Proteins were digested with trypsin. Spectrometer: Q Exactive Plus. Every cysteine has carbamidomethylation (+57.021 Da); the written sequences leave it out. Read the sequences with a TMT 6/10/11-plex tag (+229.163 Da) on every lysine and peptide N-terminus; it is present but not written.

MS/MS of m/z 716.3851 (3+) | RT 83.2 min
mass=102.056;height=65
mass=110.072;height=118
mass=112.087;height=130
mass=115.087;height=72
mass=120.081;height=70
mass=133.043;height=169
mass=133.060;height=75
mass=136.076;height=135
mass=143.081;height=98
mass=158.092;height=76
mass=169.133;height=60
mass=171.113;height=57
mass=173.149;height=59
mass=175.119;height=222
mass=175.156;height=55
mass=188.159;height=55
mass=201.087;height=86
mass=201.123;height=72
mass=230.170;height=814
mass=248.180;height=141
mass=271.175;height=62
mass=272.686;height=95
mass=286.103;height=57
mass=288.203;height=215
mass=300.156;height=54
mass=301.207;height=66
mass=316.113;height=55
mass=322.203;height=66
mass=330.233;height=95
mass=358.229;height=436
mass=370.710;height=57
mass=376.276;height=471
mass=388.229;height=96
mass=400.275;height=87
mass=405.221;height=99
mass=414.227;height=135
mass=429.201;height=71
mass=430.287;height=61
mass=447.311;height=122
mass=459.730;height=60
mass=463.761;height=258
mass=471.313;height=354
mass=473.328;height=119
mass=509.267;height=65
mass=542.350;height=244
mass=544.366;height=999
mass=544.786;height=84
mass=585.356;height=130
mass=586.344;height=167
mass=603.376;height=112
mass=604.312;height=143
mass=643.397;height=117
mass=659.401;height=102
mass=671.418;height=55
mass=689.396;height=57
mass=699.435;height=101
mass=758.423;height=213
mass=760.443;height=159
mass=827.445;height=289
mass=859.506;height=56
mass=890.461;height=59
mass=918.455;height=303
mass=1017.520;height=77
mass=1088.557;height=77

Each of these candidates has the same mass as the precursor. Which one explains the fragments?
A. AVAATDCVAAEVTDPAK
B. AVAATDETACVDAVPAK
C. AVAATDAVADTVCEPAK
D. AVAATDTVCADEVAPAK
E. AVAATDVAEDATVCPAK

Candidate A, AVAATDCVAAEVTDPAK. For the b and y ions, the match counts are 15 for A, 10 for B, 10 for C, 10 for D and 10 for E.

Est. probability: 0.99
Labelled peaks: 102.056 Imm-E | 133.043 Imm-C(cam) | 230.170 intact tag | 272.686 y3++ | 300.156 AEV internal | 301.207 b1 | 376.276 y1 | 400.275 b2 | 430.287 y2-NH3 | 447.311 y2 | 471.313 b3 | 542.350 b4 | 544.366 y3 | 643.397 b5 | 758.423 b6 | 760.443 y5 | 859.506 y6 | 890.461 a7 | 918.455 b7 | 1017.520 b8 | 1088.557 b9